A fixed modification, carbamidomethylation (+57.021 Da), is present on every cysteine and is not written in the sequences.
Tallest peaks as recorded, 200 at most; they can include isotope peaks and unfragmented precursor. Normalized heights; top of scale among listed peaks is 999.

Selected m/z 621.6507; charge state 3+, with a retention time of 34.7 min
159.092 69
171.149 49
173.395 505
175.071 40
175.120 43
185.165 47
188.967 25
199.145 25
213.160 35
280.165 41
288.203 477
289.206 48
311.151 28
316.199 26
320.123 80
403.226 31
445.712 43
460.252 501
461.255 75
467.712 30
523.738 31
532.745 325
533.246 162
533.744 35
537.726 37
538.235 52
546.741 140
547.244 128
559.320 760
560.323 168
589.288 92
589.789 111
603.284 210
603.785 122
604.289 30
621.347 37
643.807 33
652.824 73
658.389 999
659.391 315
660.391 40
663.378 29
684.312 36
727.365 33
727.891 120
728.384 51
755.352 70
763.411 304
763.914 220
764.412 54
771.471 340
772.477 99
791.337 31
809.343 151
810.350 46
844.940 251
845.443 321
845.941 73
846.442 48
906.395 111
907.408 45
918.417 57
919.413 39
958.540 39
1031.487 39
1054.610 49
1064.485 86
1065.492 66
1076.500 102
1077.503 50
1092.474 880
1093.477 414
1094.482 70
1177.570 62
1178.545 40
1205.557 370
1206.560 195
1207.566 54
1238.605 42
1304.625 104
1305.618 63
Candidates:
1. SSYAERDPWIVVGDLR - 99%
PTMs: none
Elemental formula: C83H127N23O26
Calculated mass: 1861.9323 Da
Protein's organism: Ferrimicrobium acidiphilum
Order not shown by the fragments: E5-D7
Peak identities: 175.120 -> y1 | 288.203 -> y2 | 403.226 -> y3 | 460.252 -> y4 | 559.320 -> y5 | 280.165 -> y5^2 | 658.389 -> y6 | 771.471 -> y7 | 1054.610 -> y9 | 727.891 -> y12^2 | 763.411 -> y13^2 | 844.940 -> y14^2 | 175.071 -> b2 | 809.343 -> b7 | 906.395 -> b8 | 1092.474 -> b9 | 546.741 -> b9^2 | 1205.557 -> b10 | 603.284 -> b10^2 | 1304.625 -> b11 | 652.824 -> b11^2 | 320.123 -> b3-H2O | 791.337 -> b7-H2O | 643.807 -> b11-H2O^2 | 1064.485 -> a9 | 1177.570 -> a10 | 171.149 -> VV-CO internal | 185.165 -> IV-CO internal | 199.145 -> VV internal | 213.160 -> IV internal | 159.092 -> imm W | 289.206 -> y2 M+1 | 461.255 -> y4 M+1 | 547.244 -> b9^2 M+1 | 560.323 -> y5 M+1 | 603.785 -> b10^2 M+1 | 604.289 -> b10^2 M+2 | 659.391 -> y6 M+1 | 660.391 -> y6 M+2 | 763.914 -> y13^2 M+1 | 764.412 -> y13^2 M+2 | 772.477 -> y7 M+1 | 810.350 -> b7 M+1 | 845.443 -> y14^2 M+1 | 845.941 -> y14^2 M+2 | 846.442 -> y14^2 M+3 | 1065.492 -> a9 M+1 | 1093.477 -> b9 M+1 | 1094.482 -> b9 M+2 | 1206.560 -> b10 M+1 | 1207.566 -> b10 M+2 | 1305.618 -> b11 M+1

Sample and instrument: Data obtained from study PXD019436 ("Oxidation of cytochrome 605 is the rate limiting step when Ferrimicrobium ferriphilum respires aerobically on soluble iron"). Organism(s): Ferrimicrobium acidiphilum DSM 19497. The peptides come from proteins digested with trypsin. Data were collected with HCD fragmentation on Orbitrap Fusion.